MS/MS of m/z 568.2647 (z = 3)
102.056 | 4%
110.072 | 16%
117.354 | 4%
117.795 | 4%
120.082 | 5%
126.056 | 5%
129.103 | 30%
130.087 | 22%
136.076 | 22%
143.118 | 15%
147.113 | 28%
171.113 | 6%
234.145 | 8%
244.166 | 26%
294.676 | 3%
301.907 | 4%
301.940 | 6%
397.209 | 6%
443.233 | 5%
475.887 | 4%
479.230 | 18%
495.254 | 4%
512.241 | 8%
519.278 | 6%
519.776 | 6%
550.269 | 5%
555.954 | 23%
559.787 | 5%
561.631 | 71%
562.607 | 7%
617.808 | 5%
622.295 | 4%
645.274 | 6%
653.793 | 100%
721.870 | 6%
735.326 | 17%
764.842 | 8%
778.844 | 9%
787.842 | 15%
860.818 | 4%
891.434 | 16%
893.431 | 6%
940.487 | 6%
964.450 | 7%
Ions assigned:
147.11  y1 +K
234.15  y2 +S
397.21  y3 +Y
512.24  y4 +D
443.23  b4
479.23  b8++
653.79  b11++ +SFD
735.33  b12++ +Y
778.84  b13++ +S
129.10  y1-H2O
130.09  y1-NH3
645.27  b11-NH3++
102.06  immonium E
120.08  immonium F
136.08  immonium Y
Interpretation: ARSQNREDSFDYSK (high, 90%)
Calculated mass: 1701.7707 Da | Share of listed intensity explained: 49% | Backbone bonds with an ion: 6 of 13 | Protein match: Tight junction protein 2 (Tjp2, Q9Z0U1) | Protein positions: 980-993 | Taxon: Mus musculus | Precursor neutral mass: 1701.772 Da | Residues the ladder does not order: A1-Q4, N5-D8, S9-F10

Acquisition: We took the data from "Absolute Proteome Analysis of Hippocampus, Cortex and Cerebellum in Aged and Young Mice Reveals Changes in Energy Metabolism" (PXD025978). Material from Mus musculus was analysed. Conditions of this sample: strain: C57BL/10J; extract: SDS lysate, MED FASP LysC and trypsin digest. Digestion protease: trypsin. Setup: Q Exactive HF, HCD.